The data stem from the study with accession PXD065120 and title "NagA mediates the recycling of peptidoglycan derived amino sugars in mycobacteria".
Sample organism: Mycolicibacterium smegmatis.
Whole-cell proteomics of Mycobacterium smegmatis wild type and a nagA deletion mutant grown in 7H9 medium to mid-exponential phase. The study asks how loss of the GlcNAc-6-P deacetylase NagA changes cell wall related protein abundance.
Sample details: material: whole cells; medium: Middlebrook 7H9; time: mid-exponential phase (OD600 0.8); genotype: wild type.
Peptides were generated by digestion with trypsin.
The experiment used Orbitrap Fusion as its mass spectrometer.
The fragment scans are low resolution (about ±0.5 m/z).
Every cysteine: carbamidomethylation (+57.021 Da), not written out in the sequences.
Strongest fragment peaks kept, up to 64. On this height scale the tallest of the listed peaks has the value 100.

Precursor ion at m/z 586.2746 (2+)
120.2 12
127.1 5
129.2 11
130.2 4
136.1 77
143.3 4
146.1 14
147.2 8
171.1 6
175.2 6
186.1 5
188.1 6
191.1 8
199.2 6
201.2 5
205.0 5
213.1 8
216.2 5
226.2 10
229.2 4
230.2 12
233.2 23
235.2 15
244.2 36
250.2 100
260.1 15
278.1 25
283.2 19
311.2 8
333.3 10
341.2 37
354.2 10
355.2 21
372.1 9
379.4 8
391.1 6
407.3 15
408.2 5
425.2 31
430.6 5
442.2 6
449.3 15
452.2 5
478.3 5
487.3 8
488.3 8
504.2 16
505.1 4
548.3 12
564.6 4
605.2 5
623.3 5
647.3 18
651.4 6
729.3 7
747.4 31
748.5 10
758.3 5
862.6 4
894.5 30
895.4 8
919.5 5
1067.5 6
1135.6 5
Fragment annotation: Imm-F (120.2); y(1)-H2O (129.2); Imm-Y (136.1); y(1) (147.2); y(2)-H2O (226.2); y(4)-H2O^2+ (235.2); y(2) (244.2); a(2) (250.2); b(2)-H2O (260.1); b(2) (278.1); y(3)-H2O (354.2); y(3)-NH3 (355.2); y(3) (372.1); b(3)-H2O (407.3); b(3) (425.2); y(4) (487.3); y(6)-H2O (729.3); y(6) (747.4); y(6) 13C (748.5); y(7) (894.5); y(7) 13C (895.4)
First choice: NYFYPDQPK - 0.99
Modified residues: none
Chemical formula: C56H74N12O16
Theoretical neutral mass: 1170.5346 Da
Precursor error: +0.1 ppm
Intensity explained: 58%
Bond coverage: 6 of 8
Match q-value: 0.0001
Taxon: Mycolicibacterium smegmatis
Order not shown by the fragments: N1-Y2, Y4-P5